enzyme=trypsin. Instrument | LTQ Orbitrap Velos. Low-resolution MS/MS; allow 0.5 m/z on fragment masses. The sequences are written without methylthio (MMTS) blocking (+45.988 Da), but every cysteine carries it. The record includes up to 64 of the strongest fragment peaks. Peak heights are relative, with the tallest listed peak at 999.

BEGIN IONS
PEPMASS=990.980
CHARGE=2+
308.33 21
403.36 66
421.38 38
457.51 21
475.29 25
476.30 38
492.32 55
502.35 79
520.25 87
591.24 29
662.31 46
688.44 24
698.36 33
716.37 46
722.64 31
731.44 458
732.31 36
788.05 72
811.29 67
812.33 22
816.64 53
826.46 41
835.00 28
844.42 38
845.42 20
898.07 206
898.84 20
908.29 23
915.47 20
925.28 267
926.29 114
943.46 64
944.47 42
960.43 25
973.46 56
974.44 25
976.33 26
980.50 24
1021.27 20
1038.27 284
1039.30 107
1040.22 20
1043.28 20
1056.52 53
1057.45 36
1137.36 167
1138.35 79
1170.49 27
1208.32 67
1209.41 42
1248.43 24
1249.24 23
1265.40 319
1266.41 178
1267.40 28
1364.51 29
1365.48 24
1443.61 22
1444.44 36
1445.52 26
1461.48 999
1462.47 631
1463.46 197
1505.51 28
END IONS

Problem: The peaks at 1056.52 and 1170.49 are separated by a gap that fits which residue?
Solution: The distance between the peaks is 113.97, which fits the residue mass of asparagine (N), 114.04.

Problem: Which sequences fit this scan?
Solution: VSYGLPVGAVINCADNTGGK (high, 99%)

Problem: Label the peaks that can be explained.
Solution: y15+ 1461.48, y15+ M+1 1462.47, y15++ 731.44, y13+ 1265.40, y10+ 1038.27, y9+ 925.28, y18++ 898.07, y13+ M+1 1266.41, y11+ 1137.36, y9+ M+1 926.29, y10+ M+1 1039.30, b5+ 520.25, b5-H2O+ 502.35, y11+ M+1 1138.35, y16++ 788.05, y12+ 1208.32, y8+ 811.29, b10+ 943.46, a5+ 492.32, b11+ 1056.52, b7+ 716.37, y7+ 662.31, y12+ M+1 1209.41, b10+ M+1 944.47, b9-H2O+ 826.46, y5+ 476.30, b9+ 844.42, b11+ M+1 1057.45, b7-H2O+ 698.36, y14+ 1364.51, y6+ 591.24, b15+ 1505.51, b12+ 1170.49, a7+ 688.44, y13-NH3+ 1248.43, y14+ M+1 1365.48, y13-NH3+ M+1 1249.24, y9-NH3+ 908.29, y15-H2O+ 1443.61, y8+ M+1 812.33, a10+ 915.47, y10-NH3+ 1021.27, b9+ M+1 845.42

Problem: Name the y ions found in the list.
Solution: y5, y6, y7, y8, y9, y10, y11, y12, y13, y14, y15, y16 and y18.